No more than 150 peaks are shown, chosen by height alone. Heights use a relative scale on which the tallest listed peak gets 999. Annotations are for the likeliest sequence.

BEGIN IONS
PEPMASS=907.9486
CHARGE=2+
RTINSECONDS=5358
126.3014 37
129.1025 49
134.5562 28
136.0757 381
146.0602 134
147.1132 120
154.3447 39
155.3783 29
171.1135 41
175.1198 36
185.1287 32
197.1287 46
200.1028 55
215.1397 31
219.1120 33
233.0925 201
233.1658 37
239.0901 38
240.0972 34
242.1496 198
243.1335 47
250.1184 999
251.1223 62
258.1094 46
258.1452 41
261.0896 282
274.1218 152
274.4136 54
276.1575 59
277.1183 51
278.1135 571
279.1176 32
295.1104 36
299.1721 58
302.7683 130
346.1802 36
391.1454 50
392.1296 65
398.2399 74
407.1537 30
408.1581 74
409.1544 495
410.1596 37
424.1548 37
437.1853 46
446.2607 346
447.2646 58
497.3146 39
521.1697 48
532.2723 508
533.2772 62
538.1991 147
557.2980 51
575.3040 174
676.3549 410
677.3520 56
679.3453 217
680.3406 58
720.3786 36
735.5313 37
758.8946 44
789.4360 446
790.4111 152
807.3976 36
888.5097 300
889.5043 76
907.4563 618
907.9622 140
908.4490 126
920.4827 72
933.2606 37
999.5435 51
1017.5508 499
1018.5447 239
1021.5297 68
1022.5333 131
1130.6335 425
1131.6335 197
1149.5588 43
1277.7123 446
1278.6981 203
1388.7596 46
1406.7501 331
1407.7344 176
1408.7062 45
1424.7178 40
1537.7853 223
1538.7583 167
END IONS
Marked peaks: 147.1132 = y(1) +K; 276.1575 = y(2) +E; 446.2607 = y(4) +GL; 575.3040 = y(5) +E; 676.3549 = y(6) +T; 789.4360 = y(7) +L; 888.5097 = y(8) +V; 1017.5508 = y(9) +E; 1130.6335 = y(10) +L; 1277.7123 = y(11) +F; 1406.7501 = y(12) +E; 1537.7853 = y(13) +M; 278.1135 = b(2) +NY; 409.1544 = b(3) +M; 538.1991 = b(4) +E; 129.1025 = y(1)-H2O; 258.1452 = y(2)-H2O; 557.2980 = y(5)-H2O; 999.5435 = y(9)-H2O; 261.0896 = b(2)-NH3; 391.1454 = b(3)-H2O; 392.1296 = b(3)-NH3; 521.1697 = b(4)-NH3; 250.1184 = a(2); 171.1135 = internal-GL; 197.1287 = internal-LT-H2O; 215.1397 = internal-LT; 243.1335 = internal-LE; 277.1183 = internal-EF; 295.1104 = internal-YM; 408.1581 = internal-MEF; 424.1548 = internal-YME; 136.0757 = Imm-Y; 251.1223 = a(2) isotope; 279.1176 = b(2) isotope; 410.1596 = b(3) isotope; 447.2646 = y(4) isotope; 677.3520 = y(6) isotope; 1131.6335 = y(10) isotope
Rank 1: NYMEFLEVLTEGLEK
Confidence in the match: very strong, 99%
Calculated mass: 1813.8808 Da
Precursor mass error: +1.0 ppm
Bonds covered: 12 of 14
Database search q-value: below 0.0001
Protein match: Kazachoc, isoform G (kcc, A0A0B4LGD3)
Position in protein: 1047-1061
Taxon: Drosophila melanogaster
Measured neutral mass: 1813.883 Da

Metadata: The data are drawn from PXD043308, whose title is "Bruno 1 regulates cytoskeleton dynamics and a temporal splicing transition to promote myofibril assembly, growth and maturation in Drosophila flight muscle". Derived from Drosophila melanogaster. Experimental condition: material: flight muscle. Proteins were cut into peptides with trypsin. The instrument was Q Exactive HF, and the fragmentation method was HCD.